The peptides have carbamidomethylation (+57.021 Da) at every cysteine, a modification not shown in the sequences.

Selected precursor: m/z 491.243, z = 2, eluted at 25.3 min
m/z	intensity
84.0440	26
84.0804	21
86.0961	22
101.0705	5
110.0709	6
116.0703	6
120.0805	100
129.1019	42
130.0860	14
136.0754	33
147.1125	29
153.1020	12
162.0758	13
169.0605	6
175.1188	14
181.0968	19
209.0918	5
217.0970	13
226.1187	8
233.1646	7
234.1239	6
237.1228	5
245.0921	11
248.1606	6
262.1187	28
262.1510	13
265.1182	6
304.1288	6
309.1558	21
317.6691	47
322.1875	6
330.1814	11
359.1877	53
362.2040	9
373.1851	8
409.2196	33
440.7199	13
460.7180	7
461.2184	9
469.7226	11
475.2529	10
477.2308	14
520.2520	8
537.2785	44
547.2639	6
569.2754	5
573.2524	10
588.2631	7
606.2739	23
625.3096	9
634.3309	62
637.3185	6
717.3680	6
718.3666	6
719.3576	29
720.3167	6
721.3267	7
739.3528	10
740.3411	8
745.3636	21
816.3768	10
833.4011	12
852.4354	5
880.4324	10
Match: TYT[Dehydrated]PQSFR (90%)
Formula: C45H64N12O13; Intensity explained: 51%; Bond coverage: 7 of 7; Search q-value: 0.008; Neutral mass: 980.471 Da; Stretches of unproven order: none
Peak assignments: 175.1188 [y1], 322.1875 [y2], 409.2196 [y3], 537.2785 [y4], 634.3309 [y5], 317.6691 [y5++], 717.3680 [y6], 359.1877 [y6++], 880.4324 [y7], 440.7199 [y7++], 265.1182 [b2], 520.2520 [y4-NH3], 309.1558 [y5-NH3++], 237.1228 [a2], 153.1020 [T[Dehydrated]P-CO internal], 181.0968 [T[Dehydrated]P internal], 226.1187 [PQ internal], 84.0440 [Imm-Q-NH3], 101.0705 [Imm-Q], 120.0805 [Imm-F], 136.0754 [Imm-Y]

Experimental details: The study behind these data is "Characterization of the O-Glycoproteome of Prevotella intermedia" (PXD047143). Sample source (organism): Prevotella intermedia ATCC 25611 = DSM 20706. Conditions of this sample: strain: ATCC 25611. Proteins were cut into peptides with trypsin. For these measurements the instrument was Orbitrap Fusion Lumos.